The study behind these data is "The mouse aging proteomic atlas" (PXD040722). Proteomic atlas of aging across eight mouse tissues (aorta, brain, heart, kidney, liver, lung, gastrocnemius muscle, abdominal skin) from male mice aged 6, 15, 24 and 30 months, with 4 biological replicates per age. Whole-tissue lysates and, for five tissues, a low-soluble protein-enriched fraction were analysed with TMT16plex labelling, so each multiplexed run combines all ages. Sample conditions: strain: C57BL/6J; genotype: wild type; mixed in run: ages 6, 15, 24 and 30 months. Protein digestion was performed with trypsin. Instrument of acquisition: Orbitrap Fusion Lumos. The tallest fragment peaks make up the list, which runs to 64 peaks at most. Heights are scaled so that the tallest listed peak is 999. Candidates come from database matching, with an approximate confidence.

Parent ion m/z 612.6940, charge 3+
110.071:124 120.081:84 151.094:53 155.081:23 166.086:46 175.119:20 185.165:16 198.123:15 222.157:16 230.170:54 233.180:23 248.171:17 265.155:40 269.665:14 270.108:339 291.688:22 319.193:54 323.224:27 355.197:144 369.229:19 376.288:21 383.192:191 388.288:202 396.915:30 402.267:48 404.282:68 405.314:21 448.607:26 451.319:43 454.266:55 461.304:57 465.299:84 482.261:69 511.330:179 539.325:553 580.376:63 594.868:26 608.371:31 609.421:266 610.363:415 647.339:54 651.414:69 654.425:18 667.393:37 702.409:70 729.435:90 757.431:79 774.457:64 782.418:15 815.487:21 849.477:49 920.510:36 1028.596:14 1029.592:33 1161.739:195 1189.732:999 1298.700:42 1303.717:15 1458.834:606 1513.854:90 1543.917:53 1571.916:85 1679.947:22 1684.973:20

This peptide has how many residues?
It has 11 residues.

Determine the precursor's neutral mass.
It is 1835.060 Da, since (m/z − 1.00728) × 3 gives that value.

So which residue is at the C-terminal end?
F, that is, phenylalanine.

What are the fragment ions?
y1 = 166.086 | y2 = 265.155 | y6 = 647.339 | b1 = 402.267 | b2 = 539.325 | b3 = 610.363 | b4 = 757.431 | b5 = 1189.732 | b8 = 1458.834 | b9 = 1571.916 | a2 = 511.330 | a4 = 729.435 | a5 = 1161.739 | a9 = 1543.917 | internal PG = 155.081 | internal PGD = 270.108 | internal PGDL = 383.192 | internal PGDLV = 482.261 | internal FK[TMTpro] = 580.376 | internal AFK[TMTpro] = 651.414 | internal K[TMTpro]PGD = 702.409 | H immonium = 110.071 | F immonium = 120.081

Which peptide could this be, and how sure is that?
* [TMTpro]-PHAFK[TMTpro]PGDLVF | firm

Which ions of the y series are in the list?
y1, y2 and y6.